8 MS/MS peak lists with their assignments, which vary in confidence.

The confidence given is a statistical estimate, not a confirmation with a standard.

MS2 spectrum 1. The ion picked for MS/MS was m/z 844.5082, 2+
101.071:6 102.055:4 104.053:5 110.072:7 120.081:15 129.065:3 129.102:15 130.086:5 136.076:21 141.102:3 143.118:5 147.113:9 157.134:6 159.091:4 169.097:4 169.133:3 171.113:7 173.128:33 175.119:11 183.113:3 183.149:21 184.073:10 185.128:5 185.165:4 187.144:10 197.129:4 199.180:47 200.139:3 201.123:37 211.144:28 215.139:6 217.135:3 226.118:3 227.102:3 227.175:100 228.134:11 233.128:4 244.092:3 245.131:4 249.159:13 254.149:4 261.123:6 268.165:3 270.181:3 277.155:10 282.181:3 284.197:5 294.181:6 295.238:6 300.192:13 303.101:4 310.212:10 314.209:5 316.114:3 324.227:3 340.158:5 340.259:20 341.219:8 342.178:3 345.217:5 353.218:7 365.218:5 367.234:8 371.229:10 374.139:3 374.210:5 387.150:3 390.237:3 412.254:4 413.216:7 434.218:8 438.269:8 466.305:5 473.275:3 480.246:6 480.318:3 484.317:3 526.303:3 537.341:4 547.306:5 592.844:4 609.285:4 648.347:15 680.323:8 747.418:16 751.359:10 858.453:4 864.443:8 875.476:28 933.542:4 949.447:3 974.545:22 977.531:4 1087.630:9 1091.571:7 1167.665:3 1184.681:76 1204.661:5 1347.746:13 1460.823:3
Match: LLIYPLVQVTLGAMR picked at isotope +1
Reliability: 99%
Explained intensity: 70%; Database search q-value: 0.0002; Organism: Neurospora crassa; Order not fixed by the main ion series: G12-M14
Fragment assignments:
mz,ion
101.071,Q immonium
104.053,M immonium
129.065,internal GA
136.076,Y immonium
143.118,internal LG-CO
171.113,internal LG
173.128,internal VT-CO
175.119,y1
183.113,internal VT-H2O
183.149,internal PL-CO
187.144,internal TL-CO
197.129,internal TL-H2O
199.180,a2
200.139,internal VQ-CO
201.123,internal VT
211.144,internal PL
215.139,internal TL
227.175,b2
228.134,internal VQ
233.128,internal YP-CO
249.159,internal IY-CO
261.123,internal YP
277.155,internal IY
310.212,internal PLV
314.209,internal VTL
340.259,b3
341.219,internal LVQ
371.229,internal VTLG
374.210,y7^2
390.237,internal LIY
434.218,y4
438.269,internal PLVQ
473.275,internal YPLV
537.341,internal PLVQV
547.306,y5
592.844,y11^2
648.347,y6
747.418,y7
858.453,y8-NH3
875.476,y8
974.545,y9
1087.630,y10
1167.665,y11-NH3
1184.681,y11
1347.746,y12
1460.823,y13

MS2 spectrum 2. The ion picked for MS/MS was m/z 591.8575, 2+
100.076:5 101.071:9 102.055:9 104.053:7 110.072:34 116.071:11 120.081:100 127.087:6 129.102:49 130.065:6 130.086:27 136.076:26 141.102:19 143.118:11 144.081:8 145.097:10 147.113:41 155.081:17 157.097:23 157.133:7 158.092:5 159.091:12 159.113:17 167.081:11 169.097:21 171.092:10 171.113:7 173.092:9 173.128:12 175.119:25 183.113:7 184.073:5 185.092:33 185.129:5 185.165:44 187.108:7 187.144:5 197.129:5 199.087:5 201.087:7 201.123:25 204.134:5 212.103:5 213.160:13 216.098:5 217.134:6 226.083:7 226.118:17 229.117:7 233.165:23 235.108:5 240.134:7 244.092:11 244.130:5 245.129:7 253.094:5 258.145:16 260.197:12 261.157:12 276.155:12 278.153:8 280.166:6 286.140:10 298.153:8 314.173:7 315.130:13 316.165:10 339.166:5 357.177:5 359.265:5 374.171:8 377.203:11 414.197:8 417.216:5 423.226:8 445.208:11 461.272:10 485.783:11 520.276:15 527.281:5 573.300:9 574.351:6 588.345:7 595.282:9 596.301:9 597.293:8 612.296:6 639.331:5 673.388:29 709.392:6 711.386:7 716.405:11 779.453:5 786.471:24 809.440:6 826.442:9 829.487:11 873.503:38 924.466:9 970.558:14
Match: VLPSIGNE[Methyl]VLK
Reliability: 85%
Explained intensity: 29%; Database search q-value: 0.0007; Organism: Neurospora crassa; Order not fixed by the main ion series: V1-L2, G6-E8
Fragment assignments:
mz,ion
129.102,y1-H2O
130.086,y1-NH3
147.113,y1
185.165,a2
213.160,b2
240.134,internal SIG-H2O
258.145,internal SIG
260.197,y2
315.130,internal GNE[Methyl]
339.166,internal NE[Methyl]V-H2O
357.177,internal NE[Methyl]V
359.265,y3
414.197,internal GNE[Methyl]V
485.783,y9^2
612.296,internal PSIGNE[Methyl]
673.388,y6
786.471,y7
873.503,y8
970.558,y9

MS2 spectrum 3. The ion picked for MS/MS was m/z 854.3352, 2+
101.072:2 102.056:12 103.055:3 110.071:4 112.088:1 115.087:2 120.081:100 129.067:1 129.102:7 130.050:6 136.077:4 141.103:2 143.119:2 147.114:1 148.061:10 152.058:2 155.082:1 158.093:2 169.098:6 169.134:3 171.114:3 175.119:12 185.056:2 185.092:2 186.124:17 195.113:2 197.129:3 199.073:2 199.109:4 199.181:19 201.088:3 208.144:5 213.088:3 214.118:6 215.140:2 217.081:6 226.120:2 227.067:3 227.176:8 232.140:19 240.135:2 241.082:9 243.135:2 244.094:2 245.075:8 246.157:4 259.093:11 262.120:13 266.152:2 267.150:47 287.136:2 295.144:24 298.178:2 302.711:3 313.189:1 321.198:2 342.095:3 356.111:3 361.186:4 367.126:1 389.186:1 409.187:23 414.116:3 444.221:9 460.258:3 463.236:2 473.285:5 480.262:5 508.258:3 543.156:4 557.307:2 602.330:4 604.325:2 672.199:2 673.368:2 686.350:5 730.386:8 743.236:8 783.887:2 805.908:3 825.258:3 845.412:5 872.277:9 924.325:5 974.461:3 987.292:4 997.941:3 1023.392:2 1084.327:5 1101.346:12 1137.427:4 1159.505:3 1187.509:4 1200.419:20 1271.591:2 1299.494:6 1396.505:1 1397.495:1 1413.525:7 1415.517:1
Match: FFNVVNDEAEEDEE + a sodium ion in place of a proton (+21.982 Da) (site open)
Reliability: 90%
Organism: Neurospora crassa
Fragment assignments:
mz,ion
102.056,E immonium
120.081,F immonium
130.050,y1-H2O
148.061,y1
186.124,internal NV-CO
201.088,internal EA
214.118,internal NV
217.081,internal DE-CO
227.067,internal DE-H2O
245.075,internal DE
259.093,y2-H2O
262.120,internal FN
267.150,a2
295.144,b2
313.189,internal NVV
361.186,internal FNV
409.187,b3
414.116,y3
460.258,internal FNVV
480.262,a4
508.258,b4
543.156,y4
672.199,y5
743.236,y6
872.277,y7
987.292,y8
1084.327,y9-NH3
1101.346,y9
1200.419,y10
1299.494,y11
1396.505,y12-NH3
1413.525,y12

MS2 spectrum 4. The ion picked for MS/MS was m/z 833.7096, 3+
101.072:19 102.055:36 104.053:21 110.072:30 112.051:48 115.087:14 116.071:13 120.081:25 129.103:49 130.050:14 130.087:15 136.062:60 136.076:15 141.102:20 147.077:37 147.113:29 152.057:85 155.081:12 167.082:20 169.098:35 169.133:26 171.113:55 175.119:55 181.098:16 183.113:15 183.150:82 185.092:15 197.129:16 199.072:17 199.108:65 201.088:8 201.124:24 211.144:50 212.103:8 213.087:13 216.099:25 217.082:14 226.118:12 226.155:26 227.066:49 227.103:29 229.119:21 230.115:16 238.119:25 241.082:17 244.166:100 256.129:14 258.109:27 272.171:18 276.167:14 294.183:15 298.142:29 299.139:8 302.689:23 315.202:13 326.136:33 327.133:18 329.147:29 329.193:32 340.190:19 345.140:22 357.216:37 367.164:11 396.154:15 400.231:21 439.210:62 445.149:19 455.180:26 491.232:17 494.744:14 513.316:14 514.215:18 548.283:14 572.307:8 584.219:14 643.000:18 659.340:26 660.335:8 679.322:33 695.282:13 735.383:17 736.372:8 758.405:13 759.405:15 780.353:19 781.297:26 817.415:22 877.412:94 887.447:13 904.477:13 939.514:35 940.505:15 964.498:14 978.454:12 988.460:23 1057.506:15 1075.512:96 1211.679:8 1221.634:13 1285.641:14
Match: QEAPS[Phospho]PTSSM[Oxidation]TPLPTPTSTSC[Carbamidomethyl]PK picked at isotope +1
Reliability: 70%
Competing matches: QEAPSPTSSM[Oxidation]T[Phospho]PLPTPTSTSC[Carbamidomethyl]PK picked at isotope +1 (confidence 10%); QEAPSPT[Phospho]SSM[Oxidation]TPLPTPTSTSC[Carbamidomethyl]PK picked at isotope +1 (confidence 5%)
These differ only in where the modification sits.
Fragment assignments, assuming the first:
mz,ion
101.072,a1
102.055,E immonium
104.053,M immonium
129.103,y1-H2O
130.087,y1-NH3
147.113,y1
226.155,y2-H2O
230.115,a2
241.082,b2-NH3
244.166,y2
258.109,b2
298.142,internal EAP
329.147,b3
439.210,y8^2
491.232,y4
780.353,y7
877.412,y8
978.454,y9
1057.506,y10-H2O
1075.512,y10
1285.641,y12

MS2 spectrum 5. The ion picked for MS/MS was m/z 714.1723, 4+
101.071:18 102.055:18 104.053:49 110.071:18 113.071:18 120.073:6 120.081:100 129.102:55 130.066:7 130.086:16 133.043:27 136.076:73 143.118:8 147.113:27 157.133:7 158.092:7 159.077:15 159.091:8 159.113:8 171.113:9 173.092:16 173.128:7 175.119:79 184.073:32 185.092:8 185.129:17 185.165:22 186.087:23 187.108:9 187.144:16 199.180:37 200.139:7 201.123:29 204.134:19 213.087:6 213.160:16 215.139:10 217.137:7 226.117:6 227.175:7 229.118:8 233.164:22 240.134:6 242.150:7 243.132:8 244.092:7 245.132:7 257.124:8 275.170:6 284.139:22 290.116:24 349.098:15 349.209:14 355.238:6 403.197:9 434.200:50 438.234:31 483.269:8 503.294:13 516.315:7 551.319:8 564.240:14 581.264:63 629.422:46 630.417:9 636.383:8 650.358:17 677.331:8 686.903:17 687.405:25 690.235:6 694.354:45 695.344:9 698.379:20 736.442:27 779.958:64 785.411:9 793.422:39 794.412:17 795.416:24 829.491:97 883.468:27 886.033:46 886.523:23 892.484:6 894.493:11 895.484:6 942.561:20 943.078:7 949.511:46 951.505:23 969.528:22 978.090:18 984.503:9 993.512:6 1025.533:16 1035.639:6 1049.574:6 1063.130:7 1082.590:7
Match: LGLSAGQTGLALIVSVTMALLVDKLGRR picked at isotope +1
Reliability: 98%
Explained intensity: 30%; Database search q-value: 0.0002; Organism: Neurospora crassa; Order not fixed by the main ion series: L1-G2, L3-T8, M18-D23, K24-L25, G26-R27
Fragment assignments:
mz,ion
101.071,Q immonium
104.053,M immonium
130.086,y3^3
143.118,a2
158.092,y1-NH3
171.113,b2
175.119,y1
242.150,internal GLA
257.124,internal AGQ
403.197,internal VTMA
629.422,y5
636.383,y11^2
686.903,y12^2
687.405,y12^2 isotope
736.442,y13^2
779.958,y14^2
785.411,b9
829.491,y15^2
886.033,y16^2
942.561,y17^2
969.528,b11
978.090,y18^2
1063.130,y20^2

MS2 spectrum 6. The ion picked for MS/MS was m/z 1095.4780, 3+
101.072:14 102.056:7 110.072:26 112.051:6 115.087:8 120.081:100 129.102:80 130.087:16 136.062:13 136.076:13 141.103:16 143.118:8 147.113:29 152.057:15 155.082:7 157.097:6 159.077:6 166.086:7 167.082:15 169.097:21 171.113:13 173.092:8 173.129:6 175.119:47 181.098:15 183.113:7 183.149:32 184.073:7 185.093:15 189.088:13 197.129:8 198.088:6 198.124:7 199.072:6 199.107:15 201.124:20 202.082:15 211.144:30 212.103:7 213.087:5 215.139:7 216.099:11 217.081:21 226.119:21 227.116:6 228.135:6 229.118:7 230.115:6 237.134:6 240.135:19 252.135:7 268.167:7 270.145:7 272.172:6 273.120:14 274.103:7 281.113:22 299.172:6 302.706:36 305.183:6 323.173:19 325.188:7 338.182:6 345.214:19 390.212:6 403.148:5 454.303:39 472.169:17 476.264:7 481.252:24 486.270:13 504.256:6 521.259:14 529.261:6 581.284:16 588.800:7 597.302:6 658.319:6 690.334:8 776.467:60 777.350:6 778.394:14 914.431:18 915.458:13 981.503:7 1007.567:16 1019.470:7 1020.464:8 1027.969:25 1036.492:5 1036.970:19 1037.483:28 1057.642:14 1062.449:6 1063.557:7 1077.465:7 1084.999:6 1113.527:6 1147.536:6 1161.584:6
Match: SET[Phospho]GDETQGLLPLTTGDEGHQSGDKESESAK picked at isotope +1
Reliability: 30%
Competing matches: S[Phospho]ETGDETQGLLPLTTGDEGHQSGDKESESAK picked at isotope +1 (confidence 20%); SETGDETQGLLPLTTGDEGHQS[Phospho]GDKESESAK picked at isotope +1 (confidence 10%); SETGDETQGLLPLT[Phospho]TGDEGHQSGDKESESAK picked at isotope +1 (confidence 10%)
These differ only in where the modification sits.
Fragment assignments, assuming the first:
mz,ion
101.072,Q immonium
102.056,E immonium
110.072,H immonium
129.102,y1-H2O
130.087,y1-NH3
147.113,y1
189.088,a2
199.072,b2-H2O
201.124,y2-NH3
217.081,b2
305.183,y3
472.169,b5-H3PO4
521.259,y5
778.394,y7
1019.470,y10-H2O
1020.464,y10-NH3
1027.969,y20-H2O^2
1036.970,y20^2
1037.483,y10
1084.999,y21-NH3^2
1113.527,b11-H3PO4
1147.536,y11-H2O

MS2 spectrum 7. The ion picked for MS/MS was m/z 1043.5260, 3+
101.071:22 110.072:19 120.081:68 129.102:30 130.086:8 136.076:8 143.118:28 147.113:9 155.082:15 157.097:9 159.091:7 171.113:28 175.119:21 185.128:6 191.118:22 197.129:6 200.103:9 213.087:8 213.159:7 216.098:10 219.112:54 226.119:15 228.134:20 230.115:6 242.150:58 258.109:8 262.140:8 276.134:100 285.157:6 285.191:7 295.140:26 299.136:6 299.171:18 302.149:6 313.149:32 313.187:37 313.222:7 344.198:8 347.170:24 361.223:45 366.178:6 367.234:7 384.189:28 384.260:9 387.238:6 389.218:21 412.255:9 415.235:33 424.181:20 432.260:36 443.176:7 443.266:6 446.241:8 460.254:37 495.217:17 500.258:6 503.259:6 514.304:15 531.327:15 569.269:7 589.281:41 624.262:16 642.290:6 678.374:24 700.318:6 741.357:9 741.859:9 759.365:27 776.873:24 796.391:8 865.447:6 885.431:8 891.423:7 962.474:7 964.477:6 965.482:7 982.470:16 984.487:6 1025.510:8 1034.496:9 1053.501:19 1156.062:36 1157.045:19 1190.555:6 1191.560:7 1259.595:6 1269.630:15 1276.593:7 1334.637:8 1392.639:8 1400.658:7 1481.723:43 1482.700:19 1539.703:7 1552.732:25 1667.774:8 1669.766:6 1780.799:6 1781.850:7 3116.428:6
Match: FAGLAVQEPSQAFLDAPDVERPAQPTEDK picked at isotope +2
Reliability: 80%
Competing matches: FAGLAVQ[Deamidated]EPSQAFLDAPDVERPAQPTEDK picked at isotope +1 (confidence 15%)
The 1 Da shift has two readings: isotope or deamidation.
Organism: Neurospora crassa
Fragment assignments, assuming the first:
mz,ion
101.071,Q immonium
120.081,F immonium
129.102,y1-H2O
130.086,y1-NH3
147.113,y1
191.118,a2
219.112,b2
242.150,internal AGL
262.140,y2
276.134,b3
295.140,y5^2
299.171,internal AVQ
313.149,internal PSQ
313.187,internal AGLA
347.170,internal QAF
361.223,a4
384.189,internal PSQA
389.218,b4
412.255,internal LAVQ
432.260,a5
443.176,internal PTED
460.254,b5
589.281,y5
700.318,y6-NH3
741.357,y13^2
741.859,y13^2 isotope
776.873,y14^2
885.431,y8
964.477,y17^2
1156.062,y21^2
1269.630,y11
1481.723,y13
1552.732,y14
1667.774,y15

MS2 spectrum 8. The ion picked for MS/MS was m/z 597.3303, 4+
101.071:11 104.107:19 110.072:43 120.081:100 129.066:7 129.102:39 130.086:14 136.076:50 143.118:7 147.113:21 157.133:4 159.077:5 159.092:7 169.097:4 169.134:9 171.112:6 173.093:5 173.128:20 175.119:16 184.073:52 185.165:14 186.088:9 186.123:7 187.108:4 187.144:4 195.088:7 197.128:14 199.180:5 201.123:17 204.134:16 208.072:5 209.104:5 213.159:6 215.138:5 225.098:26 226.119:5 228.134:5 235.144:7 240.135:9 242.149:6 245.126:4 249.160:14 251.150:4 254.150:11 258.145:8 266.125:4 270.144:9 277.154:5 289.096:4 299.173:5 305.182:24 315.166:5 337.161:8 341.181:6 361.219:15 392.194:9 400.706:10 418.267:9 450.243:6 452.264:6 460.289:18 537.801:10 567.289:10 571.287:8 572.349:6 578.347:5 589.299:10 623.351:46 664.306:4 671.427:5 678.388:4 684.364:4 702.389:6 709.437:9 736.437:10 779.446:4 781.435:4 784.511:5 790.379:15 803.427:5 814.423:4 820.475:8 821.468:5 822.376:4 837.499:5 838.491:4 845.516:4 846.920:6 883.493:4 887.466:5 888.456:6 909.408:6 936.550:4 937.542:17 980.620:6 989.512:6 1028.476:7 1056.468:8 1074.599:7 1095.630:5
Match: SHKVDNFGSLLLHGVYTVITGK picked at isotope +1
Reliability: 90%
Competing matches: SHKVDN[Deamidated]FGSLLLHGVYTVITGK (confidence 10%)
The 1 Da shift has two readings: isotope or deamidation.
Explained intensity: 41%; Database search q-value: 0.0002; Organism: Neurospora crassa; Order not fixed by the main ion series: S1-H2, K3-V4, N6-F7, G8-L12, G14-V18
Fragment assignments, assuming the first:
mz,ion
110.072,H immonium
120.081,F immonium
129.102,y1-H2O
130.086,y1-NH3
136.076,Y immonium
147.113,y1
186.123,y2-H2O
187.108,y2-NH3
201.123,y4-NH3^2
204.134,y2
225.098,b2
240.135,internal GSL-H2O
258.145,internal GSL
305.182,y3
418.267,y4
452.264,b4
537.801,y10^2
567.289,b5
664.306,b6-NH3
779.446,y15^2
937.542,y9
1074.599,y10

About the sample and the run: The sample material stems from Neurospora crassa. Digested with trypsin. Data were collected on Q Exactive.